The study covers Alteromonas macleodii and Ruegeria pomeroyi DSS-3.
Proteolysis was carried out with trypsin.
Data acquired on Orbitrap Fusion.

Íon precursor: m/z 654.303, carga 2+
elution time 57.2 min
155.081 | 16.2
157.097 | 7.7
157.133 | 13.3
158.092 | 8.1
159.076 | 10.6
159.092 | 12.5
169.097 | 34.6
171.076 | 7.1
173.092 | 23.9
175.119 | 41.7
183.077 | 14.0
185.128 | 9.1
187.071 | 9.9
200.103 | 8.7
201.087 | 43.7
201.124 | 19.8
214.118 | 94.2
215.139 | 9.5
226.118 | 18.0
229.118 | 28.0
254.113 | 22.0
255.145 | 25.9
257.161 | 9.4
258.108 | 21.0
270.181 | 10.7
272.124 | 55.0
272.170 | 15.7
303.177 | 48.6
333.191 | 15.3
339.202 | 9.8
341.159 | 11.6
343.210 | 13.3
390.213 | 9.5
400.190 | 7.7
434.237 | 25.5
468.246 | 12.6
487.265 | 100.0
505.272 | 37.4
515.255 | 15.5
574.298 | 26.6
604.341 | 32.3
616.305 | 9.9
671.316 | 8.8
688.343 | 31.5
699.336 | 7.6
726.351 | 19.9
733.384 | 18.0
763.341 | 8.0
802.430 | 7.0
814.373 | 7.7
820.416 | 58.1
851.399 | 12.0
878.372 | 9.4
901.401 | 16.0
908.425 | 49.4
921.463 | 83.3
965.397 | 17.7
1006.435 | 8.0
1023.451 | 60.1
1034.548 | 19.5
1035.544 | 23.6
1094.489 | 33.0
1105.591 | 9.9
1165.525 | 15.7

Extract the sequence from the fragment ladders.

At charge 2+, a precursor m/z of 654.303 gives a neutral mass of 1306.591 Da.

y-ion series, C-terminus onward, starting at 19.018 (water plus a proton):
y2 333.191: +314.173 = a gap (could be K + W, in either order)
y3 390.213: +57.022 = G
y4 487.265: +97.052 = P
y5 574.298: +87.033 = S
y6 688.343: +114.045 = N
y7 851.399: +163.056 = Y
y8 908.425: +57.026 = G
y9 1023.451: +115.026 = D
y10 1094.489: +71.038 = A
y11 1165.525: +71.036 = A
Step from the last y ion to MH+: 142.07 = perhaps A + A

From these steps alone: [142.07]AADGYNSPG[314.173].

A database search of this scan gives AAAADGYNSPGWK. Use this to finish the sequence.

Gap 142.07 -> AA (142.074)
Gap 314.173 -> WK (314.174)
The whole peptide comes to 1306.594 Da, against 1306.591 measured.

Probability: 99%
Labelled peaks:
- imm. W, 159.092
- b3, 214.118
- int(AAD), 258.108
- y2, 333.191
- int(PGW), 341.159
- y3, 390.213
- y4, 487.265
- y5, 574.298
- y6-NH3, 671.316
- y6, 688.343
- y7, 851.399
- y8, 908.425
- y9, 1023.451
- y10, 1094.489
- y11, 1165.525
Looks chimeric with: EAALTSEVAGTTR [z=2] - y1 175.119, b2 201.087, b3 272.124, y4 434.237, y5 505.272, y6 604.341, y7 733.384, y8 820.416, y9 921.463, y10 1034.548